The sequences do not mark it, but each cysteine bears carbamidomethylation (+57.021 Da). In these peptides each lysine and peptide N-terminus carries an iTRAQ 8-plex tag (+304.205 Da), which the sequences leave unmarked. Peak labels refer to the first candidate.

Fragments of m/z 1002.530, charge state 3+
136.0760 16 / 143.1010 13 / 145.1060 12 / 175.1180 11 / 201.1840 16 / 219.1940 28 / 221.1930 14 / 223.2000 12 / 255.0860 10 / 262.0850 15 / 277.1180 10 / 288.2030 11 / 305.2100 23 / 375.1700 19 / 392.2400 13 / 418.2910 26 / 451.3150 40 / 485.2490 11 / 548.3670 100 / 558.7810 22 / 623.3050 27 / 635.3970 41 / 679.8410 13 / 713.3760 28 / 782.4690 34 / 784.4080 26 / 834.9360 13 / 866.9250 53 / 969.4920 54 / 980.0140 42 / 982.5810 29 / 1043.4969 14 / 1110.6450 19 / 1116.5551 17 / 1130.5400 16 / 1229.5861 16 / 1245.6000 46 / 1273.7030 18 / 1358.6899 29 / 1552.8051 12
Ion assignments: y1 at 451.3150 | y2 at 548.3670 | y3 at 635.3970 | y4 at 782.4690 | y6 at 982.5810 | y7 at 1110.6450 | y8 at 1273.7030 | b1 at 392.2400 | b9 at 1229.5861 | imm. Y at 136.0760 | whole tag at 305.2100
Assignment: SYAAAGQFELM(+31.99)NLYQSLFSPK
Conf.: 0.35
Observed mass: 3004.568 Da

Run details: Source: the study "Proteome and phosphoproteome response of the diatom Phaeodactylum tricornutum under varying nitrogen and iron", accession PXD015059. Sample organism: Phaeodactylum tricornutum. Sample conditions: material: cells. The protease here was trypsin. Analysis was carried out on LTQ Orbitrap Velos.